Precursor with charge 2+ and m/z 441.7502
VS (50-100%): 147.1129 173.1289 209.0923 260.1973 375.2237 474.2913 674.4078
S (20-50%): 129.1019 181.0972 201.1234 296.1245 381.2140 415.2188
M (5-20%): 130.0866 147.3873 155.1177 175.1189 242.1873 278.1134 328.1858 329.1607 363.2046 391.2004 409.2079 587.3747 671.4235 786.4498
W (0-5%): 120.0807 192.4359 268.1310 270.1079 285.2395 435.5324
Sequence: [Gln->pyro-Glu]-QPSLVDIK
Conf.: 0.99
Chemical formula: C40H67N9O13 | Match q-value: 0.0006 | Neutral mass: 881.486 Da
Identified fragments: 129.1019 y1-H2O, 130.0866 y1-NH3, 147.1129 y1, 173.1289 int SL-CO, 181.0972 a2, 201.1234 int SL, 209.0923 b2, 242.1873 y2-H2O, 260.1973 y2, 268.1310 a3, 278.1134 b3-H2O, 296.1245 b3, 328.1858 int LVD, 375.2237 y3, 381.2140 a4, 391.2004 b4-H2O, 409.2079 b4, 415.2188 int SLVD, 474.2913 y4, 587.3747 y5, 674.4078 y6

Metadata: The study's record names Spodoptera frugiperda and Trichoplusia ni. Recorded for this sample: strain: High Five; material: cells; extract: tryptic peptides, high pH reversed-phase prefractionated; method: MaxQuant Andromeda peak list, HCD FTMS. The proteins were cleaved with trypsin. Fragments with a clear isotope pattern were recalculated as singly charged ions.